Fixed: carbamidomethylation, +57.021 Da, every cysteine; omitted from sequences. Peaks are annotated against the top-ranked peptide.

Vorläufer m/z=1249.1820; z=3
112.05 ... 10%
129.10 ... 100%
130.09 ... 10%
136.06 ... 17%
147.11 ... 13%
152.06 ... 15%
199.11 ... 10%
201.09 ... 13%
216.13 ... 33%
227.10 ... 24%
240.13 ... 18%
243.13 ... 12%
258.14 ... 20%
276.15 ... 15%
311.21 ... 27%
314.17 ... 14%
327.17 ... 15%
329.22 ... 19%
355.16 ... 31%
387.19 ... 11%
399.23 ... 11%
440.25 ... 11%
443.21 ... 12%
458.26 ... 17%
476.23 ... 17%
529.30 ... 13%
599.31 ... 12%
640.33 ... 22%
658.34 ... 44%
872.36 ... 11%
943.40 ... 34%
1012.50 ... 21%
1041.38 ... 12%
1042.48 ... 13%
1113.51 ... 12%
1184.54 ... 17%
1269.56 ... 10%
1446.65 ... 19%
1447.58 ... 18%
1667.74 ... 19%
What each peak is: 129.10 [y1-H2O], 130.09 [y1-NH3], 147.11 [y1], 199.11 [b2-NH3], 201.09 [int(EA)], 216.13 [b2], 227.10 [int(EP)], 243.13 [int(LE)], 258.14 [y2-H2O], 276.15 [y2], 311.21 [b3-H2O], 314.17 [int(LEA)], 329.22 [b3], 355.16 [int(PEQ)], 387.19 [y3-H2O], 440.25 [b4-H2O], 443.21 [int(LEAE)], 458.26 [b4], 476.23 [y4], 529.30 [b5], 640.33 [b6-H2O], 658.34 [b6], 1012.50 [b9], 1041.38 [y9-H3PO4]
Rank 1: SKLEAEPEQPEEEEEKPEQEAAVAS[Phospho]ES[Phospho]EAEEK - probable, 90%
Mods: phosphorylation on S25 and phosphorylation on S27
Formula: C148H235N37O72P2
Explained intensity: 67%
Cleavages seen: 9 of 31
Organism: Neurospora crassa
Measured neutral mass: 3744.524 Da
Residues whose order the peaks leave open: S1-K2, P7-Q9, P10-E28, A29-E30

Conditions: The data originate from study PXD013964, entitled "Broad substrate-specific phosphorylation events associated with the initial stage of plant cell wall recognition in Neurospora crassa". The sample was prepared from Neurospora crassa. For digestion, trypsin was used. Spectrometer: Q Exactive.